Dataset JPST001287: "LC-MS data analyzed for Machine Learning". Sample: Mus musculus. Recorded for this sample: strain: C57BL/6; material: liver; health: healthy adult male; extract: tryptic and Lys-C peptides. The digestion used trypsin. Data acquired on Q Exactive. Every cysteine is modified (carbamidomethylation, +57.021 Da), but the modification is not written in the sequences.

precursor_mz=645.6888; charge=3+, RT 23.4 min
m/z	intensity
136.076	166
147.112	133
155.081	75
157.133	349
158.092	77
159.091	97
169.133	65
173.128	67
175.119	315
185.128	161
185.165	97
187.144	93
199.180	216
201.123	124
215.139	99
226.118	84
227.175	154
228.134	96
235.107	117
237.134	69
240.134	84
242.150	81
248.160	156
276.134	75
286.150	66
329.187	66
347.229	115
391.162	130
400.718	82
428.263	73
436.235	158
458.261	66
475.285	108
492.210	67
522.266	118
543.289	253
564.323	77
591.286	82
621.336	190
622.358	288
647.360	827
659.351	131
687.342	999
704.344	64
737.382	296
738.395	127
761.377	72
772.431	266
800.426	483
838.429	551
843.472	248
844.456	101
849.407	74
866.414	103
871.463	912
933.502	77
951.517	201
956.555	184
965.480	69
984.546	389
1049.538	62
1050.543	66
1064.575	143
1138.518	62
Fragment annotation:
871.463,y9+
800.426,y8+
984.546,y10+
175.119,y1+
436.235,y9++
1064.575,b9+
400.718,y8++
158.092,y1-NH3+
ID: KHEEGRLTLAGLGAQQAR
Conf.: 90%
Mods: none; Monoisotopic mass: 1934.0446 Da; Precursor error: -0.0 ppm; Matched intensity: 22%; Cleavages seen: 4 of 17; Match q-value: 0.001; Protein: Transient receptor potential cation channel subfamily M member 5 (Trpm5, Q9JJH7); Location: 438-455